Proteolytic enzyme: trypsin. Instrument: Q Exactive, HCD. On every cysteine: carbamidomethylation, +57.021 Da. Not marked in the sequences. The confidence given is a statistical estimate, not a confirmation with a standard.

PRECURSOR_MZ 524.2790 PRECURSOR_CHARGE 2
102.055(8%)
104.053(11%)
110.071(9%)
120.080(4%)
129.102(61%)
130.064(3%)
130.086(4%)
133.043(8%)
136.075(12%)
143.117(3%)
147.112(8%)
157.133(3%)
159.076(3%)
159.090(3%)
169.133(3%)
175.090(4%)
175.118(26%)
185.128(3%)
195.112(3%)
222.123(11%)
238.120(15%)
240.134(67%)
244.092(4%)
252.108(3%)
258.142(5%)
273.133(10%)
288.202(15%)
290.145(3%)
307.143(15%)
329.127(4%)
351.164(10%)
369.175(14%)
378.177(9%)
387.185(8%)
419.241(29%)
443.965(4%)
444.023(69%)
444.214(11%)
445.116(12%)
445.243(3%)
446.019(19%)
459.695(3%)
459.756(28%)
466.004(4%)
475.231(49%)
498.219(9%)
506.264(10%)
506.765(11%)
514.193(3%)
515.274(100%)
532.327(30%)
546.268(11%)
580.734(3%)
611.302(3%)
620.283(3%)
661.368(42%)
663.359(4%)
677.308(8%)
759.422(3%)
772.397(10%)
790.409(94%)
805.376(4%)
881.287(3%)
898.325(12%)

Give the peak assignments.
102.055,a1
104.053,imm M
175.118,y1
240.134,b2-H2O
258.142,b2
288.202,y2
369.175,b3-H2O
387.185,b3
419.241,y3
459.756,y7(2+)
498.219,b4-H2O
515.274,p-H2O(2+)
532.327,y4
611.302,b5-H2O
661.368,y5
772.397,y6-H2O
790.409,y6

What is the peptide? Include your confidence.
EKEELMLR (high, 99%)

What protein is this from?
Ezrin (EZR, P15311), residues 343 to 350.